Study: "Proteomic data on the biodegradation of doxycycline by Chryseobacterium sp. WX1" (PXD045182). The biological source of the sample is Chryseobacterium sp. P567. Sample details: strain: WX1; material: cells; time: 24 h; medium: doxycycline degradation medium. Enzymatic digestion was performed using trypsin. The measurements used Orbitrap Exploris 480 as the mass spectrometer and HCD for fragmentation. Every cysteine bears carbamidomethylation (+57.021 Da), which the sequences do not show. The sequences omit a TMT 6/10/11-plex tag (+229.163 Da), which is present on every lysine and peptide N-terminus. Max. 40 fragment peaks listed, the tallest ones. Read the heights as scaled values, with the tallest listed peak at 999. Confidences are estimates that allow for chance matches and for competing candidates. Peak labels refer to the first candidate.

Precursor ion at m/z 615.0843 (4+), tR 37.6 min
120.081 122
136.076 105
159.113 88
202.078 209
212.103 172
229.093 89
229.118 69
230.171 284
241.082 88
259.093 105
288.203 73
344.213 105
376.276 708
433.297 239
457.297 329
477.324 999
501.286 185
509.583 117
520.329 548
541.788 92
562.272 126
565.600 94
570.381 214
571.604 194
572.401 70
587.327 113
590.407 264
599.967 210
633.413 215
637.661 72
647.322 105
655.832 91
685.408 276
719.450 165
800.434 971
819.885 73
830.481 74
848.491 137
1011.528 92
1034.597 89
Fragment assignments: y1 (376.276), y2 (477.324), y3 (590.407), y4 (719.450), y5 (848.491), y7 (1034.597), b1 (344.213), b2 (457.297), b3 (570.381), b4 (685.408), b5 (800.434), b7 (1011.528), y3-H2O (572.401), y5-H2O (830.481), internal-PN (212.103), internal-NN (229.093), internal-LD (229.118), internal-EE-H2O (241.082), internal-EE (259.093), whole tag (230.171)
Leading candidate: NLLDDPNANNISVEELTK, probability 0.99
PTMs: only the fixed ones
Precursor error: -3.4 ppm
Share of listed intensity explained: 63%
Neutral mass: 2456.308 Da
Order taken from the database: P6-N7, A8-I11, S12-V13